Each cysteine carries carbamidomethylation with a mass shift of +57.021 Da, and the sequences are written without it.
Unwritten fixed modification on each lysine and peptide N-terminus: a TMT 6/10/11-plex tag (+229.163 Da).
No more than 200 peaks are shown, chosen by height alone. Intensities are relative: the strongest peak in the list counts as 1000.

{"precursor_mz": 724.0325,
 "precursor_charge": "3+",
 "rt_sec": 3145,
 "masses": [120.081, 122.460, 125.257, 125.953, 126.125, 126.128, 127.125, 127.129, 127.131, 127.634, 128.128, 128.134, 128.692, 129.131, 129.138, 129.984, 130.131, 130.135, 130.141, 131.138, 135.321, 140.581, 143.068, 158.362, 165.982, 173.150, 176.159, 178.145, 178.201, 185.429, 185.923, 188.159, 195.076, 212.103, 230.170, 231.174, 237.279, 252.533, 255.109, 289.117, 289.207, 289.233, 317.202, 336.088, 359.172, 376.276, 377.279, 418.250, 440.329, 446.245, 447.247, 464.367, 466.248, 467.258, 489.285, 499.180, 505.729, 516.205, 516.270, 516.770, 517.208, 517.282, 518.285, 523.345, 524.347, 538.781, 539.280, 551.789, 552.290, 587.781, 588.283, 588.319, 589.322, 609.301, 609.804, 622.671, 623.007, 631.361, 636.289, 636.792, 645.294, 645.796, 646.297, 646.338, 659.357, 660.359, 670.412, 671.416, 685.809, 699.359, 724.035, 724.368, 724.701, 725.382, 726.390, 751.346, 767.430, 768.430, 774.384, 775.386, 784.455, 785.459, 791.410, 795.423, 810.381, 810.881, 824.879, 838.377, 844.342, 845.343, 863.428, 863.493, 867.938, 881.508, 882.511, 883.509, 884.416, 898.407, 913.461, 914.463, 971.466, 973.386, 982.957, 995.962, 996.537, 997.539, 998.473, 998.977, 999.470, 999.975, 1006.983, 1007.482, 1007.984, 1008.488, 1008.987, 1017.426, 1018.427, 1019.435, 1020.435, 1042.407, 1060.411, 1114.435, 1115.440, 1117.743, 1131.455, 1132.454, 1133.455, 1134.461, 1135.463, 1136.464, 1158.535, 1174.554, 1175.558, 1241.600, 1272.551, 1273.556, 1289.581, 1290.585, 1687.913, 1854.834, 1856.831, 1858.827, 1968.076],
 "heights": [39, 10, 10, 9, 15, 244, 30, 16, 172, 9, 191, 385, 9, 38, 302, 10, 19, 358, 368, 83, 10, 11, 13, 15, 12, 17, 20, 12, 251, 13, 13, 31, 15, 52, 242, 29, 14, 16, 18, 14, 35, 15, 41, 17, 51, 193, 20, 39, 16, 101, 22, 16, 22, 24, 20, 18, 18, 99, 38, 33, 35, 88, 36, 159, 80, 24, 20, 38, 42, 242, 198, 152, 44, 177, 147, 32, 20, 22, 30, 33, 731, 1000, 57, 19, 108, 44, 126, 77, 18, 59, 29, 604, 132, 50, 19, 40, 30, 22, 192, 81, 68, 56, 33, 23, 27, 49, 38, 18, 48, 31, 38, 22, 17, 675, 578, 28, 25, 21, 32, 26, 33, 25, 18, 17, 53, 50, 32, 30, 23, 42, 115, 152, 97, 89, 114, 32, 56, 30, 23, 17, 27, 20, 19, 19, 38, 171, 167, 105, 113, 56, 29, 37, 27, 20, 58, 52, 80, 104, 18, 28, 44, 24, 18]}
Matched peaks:
376.276 → y1 +K
523.345 → y2 +F
670.412 → y3 +F
784.455 → y4 +N
881.508 → y5 +P
996.537 → y6 +D
317.202 → b1 +S
446.245 → b2 +E
517.282 → b3 +A
588.319 → b4 +A
659.357 → b5 +A
774.384 → b6 +D
1174.554 → b9 +RED
587.781 → b9²⁺
1289.581 → b10 +D
645.294 → b10²⁺
767.430 → y4-NH3
913.461 → b7-NH3
1272.551 → b10-NH3
636.289 → b10-H2O²⁺
289.207 → a1
418.250 → a2
489.285 → a3
631.361 → a5
724.035 → precursor³⁺
212.103 → PN internal
359.172 → PNF internal
516.205 → DRED internal
120.081 → immonium F
230.170 → whole tag
126.125 → reporter ion
126.128 → reporter ion
127.125 → reporter ion
127.129 → reporter ion
127.131 → reporter ion
128.128 → reporter ion
128.134 → reporter ion
129.131 → reporter ion
129.138 → reporter ion
130.131 → reporter ion
130.135 → reporter ion
130.141 → reporter ion
131.138 → reporter ion
231.174 → whole tag 13C
377.279 → y1 13C
447.247 → b2 13C
517.208 → DRED internal 13C
518.285 → b3 13C
524.347 → y2 13C
588.283 → b9²⁺ 13C
589.322 → b4 13C
636.792 → b10-H2O²⁺ 13C
645.796 → b10²⁺ 13C
646.297 → b10²⁺ 13C2
660.359 → b5 13C
671.416 → y3 13C
768.430 → y4-NH3 13C
775.386 → b6 13C
785.459 → y4 13C
882.511 → y5 13C
883.509 → y5 13C2
914.463 → b7-NH3 13C
997.539 → y6 13C
1175.558 → b9 13C
1273.556 → b10-NH3 13C
1290.585 → b10 13C
Best match: SEAAADREDDPNFFK
Confidence in the match: very high
Modified residues: only the fixed ones | Elemental formula: C89[13C]8H146N22[15N]2O32 | Calculated mass: 2169.0744 Da | Matched intensity: 66% | Bond coverage: 12 of 14 | Cleavage: one end was not made by the enzyme | Residues the ladder does not order: R7-D9

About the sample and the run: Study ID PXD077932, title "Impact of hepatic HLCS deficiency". Sample organism: Mus musculus. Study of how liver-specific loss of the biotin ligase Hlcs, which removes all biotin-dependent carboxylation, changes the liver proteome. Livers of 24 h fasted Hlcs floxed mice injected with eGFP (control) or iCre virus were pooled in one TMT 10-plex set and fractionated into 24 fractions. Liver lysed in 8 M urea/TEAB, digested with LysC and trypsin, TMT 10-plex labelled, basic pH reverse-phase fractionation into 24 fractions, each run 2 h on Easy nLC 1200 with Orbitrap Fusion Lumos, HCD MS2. Sample details: run type: fraction series; material: liver; genotype: Hlcs floxed; time: 24 h fasted; tmt mix: eGFP-injected control and iCre-injected Hlcs liver knockout; fraction: 19. Cleaved with trypsin. Acquisition details: instrument Orbitrap Fusion Lumos, fragmentation HCD.